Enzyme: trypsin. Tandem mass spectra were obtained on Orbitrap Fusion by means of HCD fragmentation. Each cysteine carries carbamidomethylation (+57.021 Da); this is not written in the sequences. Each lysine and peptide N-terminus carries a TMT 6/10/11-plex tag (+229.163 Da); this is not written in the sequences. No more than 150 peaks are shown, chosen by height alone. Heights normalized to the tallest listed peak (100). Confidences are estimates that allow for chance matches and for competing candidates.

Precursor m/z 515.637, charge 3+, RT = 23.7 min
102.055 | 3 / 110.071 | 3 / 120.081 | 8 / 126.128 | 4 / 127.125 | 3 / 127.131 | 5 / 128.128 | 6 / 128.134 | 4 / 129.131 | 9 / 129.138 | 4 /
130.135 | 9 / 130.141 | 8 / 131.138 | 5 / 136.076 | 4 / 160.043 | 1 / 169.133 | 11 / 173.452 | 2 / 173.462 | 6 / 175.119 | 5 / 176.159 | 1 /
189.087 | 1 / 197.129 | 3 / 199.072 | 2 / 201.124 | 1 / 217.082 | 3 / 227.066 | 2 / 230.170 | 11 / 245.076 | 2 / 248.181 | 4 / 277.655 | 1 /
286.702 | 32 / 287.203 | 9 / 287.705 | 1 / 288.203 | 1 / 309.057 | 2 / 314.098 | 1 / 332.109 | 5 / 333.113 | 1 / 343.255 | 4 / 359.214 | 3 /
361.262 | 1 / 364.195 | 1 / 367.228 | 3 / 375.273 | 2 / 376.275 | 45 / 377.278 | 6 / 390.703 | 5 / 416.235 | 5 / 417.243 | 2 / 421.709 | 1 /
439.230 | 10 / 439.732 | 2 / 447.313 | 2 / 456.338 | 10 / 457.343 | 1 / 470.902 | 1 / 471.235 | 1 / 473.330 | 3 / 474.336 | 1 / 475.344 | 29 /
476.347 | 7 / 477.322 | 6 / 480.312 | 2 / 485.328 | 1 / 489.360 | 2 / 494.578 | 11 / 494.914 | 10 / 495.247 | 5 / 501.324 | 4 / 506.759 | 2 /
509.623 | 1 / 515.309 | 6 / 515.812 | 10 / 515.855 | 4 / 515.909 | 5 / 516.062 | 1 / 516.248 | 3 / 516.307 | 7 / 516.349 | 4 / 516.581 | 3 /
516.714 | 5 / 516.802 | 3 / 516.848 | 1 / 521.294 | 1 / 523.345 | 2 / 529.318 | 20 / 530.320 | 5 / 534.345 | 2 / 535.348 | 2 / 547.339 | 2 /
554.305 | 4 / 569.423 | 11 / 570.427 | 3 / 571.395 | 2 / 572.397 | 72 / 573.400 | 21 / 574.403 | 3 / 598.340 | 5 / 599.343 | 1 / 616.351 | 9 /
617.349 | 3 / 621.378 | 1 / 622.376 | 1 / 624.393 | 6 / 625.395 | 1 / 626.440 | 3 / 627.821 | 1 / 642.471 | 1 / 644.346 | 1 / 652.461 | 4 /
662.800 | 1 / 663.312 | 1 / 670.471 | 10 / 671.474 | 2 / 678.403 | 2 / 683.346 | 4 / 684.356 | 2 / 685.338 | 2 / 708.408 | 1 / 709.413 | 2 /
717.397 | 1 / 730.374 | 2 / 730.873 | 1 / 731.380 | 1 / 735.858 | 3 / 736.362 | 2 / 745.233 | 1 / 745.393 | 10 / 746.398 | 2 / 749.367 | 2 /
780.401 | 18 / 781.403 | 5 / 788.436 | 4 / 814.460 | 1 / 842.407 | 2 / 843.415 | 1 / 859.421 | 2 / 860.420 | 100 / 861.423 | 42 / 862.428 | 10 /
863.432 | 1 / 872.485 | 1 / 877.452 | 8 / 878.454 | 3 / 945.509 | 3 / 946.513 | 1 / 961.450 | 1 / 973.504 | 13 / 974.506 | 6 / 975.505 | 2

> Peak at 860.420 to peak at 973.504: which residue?
The spacing comes out at 113.084. That corresponds to leucine or isoleucine (L/I), residue mass 113.084.

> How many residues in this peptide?
Residues: 10.

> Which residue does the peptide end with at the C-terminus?
Lysine, i.e. K.

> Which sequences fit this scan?
EGISEDLPVK (confident, 99%)

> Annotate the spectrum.
| m/z | ion |
|---|---|
| 102.06 | imm E |
| 126.13 | reporter |
| 127.13 | reporter |
| 127.13 | reporter |
| 128.13 | reporter |
| 128.13 | reporter |
| 129.13 | reporter |
| 129.14 | reporter |
| 130.14 | reporter |
| 130.14 | reporter |
| 131.14 | reporter |
| 169.13 | internal PV-CO |
| 189.09 | internal SE-CO |
| 197.13 | internal PV |
| 199.07 | internal SE-H2O |
| 201.12 | internal IS |
| 217.08 | internal SE |
| 227.07 | internal ED-H2O |
| 230.17 | tag ion |
| 245.08 | internal ED |
| 286.70 | y3++ |
| 287.20 | y3++ isotope |
| 287.71 | y3++ 2nd isotope |
| 314.10 | internal SED-H2O |
| 332.11 | internal SED |
| 333.11 | internal SED isotope |
| 359.21 | b1 |
| 376.28 | y1 |
| 377.28 | y1 isotope |
| 416.24 | b2 |
| 417.24 | b2 isotope |
| 475.34 | y2 |
| 476.35 | y2 isotope |
| 501.32 | a3 |
| 529.32 | b3 |
| 530.32 | b3 isotope |
| 572.40 | y3 |
| 573.40 | y3 isotope |
| 574.40 | y3 2nd isotope |
| 598.34 | b4-H2O |
| 599.34 | b4-H2O isotope |
| 616.35 | b4 |
| 617.35 | b4 isotope |
| 717.40 | a5 |
| 745.39 | b5 |
| 746.40 | b5 isotope |
| 842.41 | b6-H2O |
| 843.42 | b6-H2O isotope |
| 860.42 | b6 |
| 861.42 | b6 isotope |
| 862.43 | b6 2nd isotope |
| 863.43 | b6 3rd isotope |
| 945.51 | a7 |
| 946.51 | a7 isotope |
| 973.50 | b7 |
| 974.51 | b7 isotope |
| 975.51 | b7 2nd isotope |

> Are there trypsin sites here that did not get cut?
No.

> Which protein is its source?
E3 ubiquitin-protein ligase MYCBP2 (MYCBP2, O75592), residues 3380 to 3389.

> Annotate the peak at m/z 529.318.
The peak at m/z 529.318 is the ion b3, which here means the first 3 residues (EGI), charge 1+.

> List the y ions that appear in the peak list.
y1, y2 and y3.